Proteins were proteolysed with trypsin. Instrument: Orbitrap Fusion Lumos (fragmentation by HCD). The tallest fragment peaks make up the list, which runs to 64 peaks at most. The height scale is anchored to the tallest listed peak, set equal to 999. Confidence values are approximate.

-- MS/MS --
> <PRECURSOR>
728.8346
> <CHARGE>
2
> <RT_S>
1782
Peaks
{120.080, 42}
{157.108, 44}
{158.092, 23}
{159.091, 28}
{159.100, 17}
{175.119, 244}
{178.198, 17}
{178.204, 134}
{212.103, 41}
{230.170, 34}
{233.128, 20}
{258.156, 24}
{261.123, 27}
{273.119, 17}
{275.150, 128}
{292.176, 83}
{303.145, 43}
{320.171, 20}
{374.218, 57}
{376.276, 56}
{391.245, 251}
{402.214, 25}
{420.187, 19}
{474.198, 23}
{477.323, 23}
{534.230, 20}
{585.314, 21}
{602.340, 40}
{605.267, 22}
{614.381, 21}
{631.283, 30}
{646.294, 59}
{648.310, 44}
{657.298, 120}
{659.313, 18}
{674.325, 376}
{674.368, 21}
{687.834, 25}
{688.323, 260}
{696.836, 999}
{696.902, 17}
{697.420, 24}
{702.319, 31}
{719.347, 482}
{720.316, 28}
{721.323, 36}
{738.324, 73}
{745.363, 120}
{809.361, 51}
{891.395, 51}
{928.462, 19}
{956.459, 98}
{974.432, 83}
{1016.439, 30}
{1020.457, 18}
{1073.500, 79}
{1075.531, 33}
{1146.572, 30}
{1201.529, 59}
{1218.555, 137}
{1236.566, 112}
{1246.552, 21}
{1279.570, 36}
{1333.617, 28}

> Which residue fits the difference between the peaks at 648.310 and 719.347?
A residue mass of 71.037, that of alanine (A), matches the observed gap of 71.037.

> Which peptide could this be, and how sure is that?
RYVM[Oxidation]GDAPNFDR - confident

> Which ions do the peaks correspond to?
p-CH4SO^2 at 696.836; y6 at 719.347; b6-CH4SO at 674.325; a3 at 391.245; y1 at 175.119; b11-CH4SO at 1218.555; b7-CH4SO at 745.363; y11-CH4SO at 1236.566; b9-CH4SO at 956.459; y9-CH4SO at 974.432; a2 at 292.176; y10-CH4SO at 1073.500; b6 at 738.324; y8 at 891.395; b7 at 809.361; y1-H2O at 157.108; y5 at 648.310; b2-NH3 at 303.145; immonium F at 120.080; y6-NH3 at 702.319; y5-NH3 at 631.283; p-NH3^2 at 720.316; b3-NH3 at 402.214; y1-NH3 at 158.092; int PNFD at 474.198; b2 at 320.171; y4-NH3 at 534.230; y3-NH3 at 420.187; b9 at 1020.457; y2-NH3 at 273.119

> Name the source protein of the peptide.
Glutathione S-transferase Mu 3 (Gstm3, P19639), residues 32 to 43.